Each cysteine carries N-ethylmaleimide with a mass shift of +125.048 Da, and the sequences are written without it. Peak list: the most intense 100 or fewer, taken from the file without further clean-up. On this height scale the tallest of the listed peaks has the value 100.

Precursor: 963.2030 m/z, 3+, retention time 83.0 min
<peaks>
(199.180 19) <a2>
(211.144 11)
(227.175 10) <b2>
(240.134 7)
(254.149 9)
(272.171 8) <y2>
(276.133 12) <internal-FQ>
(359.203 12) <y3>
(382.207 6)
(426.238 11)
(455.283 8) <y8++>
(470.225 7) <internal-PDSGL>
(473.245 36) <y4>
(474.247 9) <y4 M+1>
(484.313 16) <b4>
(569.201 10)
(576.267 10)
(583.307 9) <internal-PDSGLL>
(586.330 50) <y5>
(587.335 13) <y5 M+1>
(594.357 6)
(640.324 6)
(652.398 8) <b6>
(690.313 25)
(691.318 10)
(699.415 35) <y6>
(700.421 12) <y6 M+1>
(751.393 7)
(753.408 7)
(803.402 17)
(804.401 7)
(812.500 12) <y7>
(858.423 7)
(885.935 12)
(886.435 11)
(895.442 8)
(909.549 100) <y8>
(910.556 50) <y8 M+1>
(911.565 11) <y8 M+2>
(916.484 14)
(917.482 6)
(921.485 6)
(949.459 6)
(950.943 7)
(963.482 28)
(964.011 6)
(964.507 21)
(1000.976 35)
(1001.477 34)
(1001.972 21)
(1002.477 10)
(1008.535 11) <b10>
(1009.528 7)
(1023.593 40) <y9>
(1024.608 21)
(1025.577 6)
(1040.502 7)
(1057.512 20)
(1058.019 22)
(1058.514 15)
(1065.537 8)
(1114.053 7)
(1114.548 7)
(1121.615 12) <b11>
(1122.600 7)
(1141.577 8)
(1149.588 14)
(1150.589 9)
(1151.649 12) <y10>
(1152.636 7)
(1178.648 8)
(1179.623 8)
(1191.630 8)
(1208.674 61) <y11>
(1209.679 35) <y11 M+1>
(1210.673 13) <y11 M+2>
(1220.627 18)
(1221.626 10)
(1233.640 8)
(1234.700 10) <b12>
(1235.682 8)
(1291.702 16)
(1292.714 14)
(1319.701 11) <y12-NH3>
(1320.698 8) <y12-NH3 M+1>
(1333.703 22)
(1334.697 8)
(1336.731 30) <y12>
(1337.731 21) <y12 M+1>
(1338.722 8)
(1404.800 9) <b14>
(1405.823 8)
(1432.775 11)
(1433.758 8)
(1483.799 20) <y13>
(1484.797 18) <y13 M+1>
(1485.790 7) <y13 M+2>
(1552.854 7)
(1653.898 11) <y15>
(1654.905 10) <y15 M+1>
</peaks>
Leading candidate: IIKEPAPDSGLLGLFQGQNPLLLNSRP (prob. 0.99)
Modified residues: none
Chemical formula: C131H215N35O38
Mass error: -3.3 ppm
Cleavages seen: 18 of 26
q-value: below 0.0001
Protein: RCG22622 (Isoc2a, A6KNQ0)
Species: Rattus norvegicus
Neutral mass: 2886.587 Da
Order not shown by the fragments: K3-E4, P5-A6, P7-G10, G13-L14, R26-P27
Further peaks fit a co-eluting peptide: LPNGLVIASLENYAPLSR (2+), giving 211.14 (b2); 382.21 (b4); 594.36 (b6); 1149.59 (y10); 1220.63 (y11); 1333.70 (y12); 1432.78 (y13)

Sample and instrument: The sample comes from Rattus norvegicus. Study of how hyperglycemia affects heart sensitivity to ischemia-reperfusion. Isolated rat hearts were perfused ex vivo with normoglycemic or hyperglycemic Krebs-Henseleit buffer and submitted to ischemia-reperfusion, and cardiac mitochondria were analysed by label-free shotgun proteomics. Experimental condition: material: cardiac mitochondria; treatment: ex vivo ischemia-reperfusion; medium: hyperglycemic Krebs-Henseleit buffer. Proteolysis: trypsin. Note that the instrument was Q Exactive HF.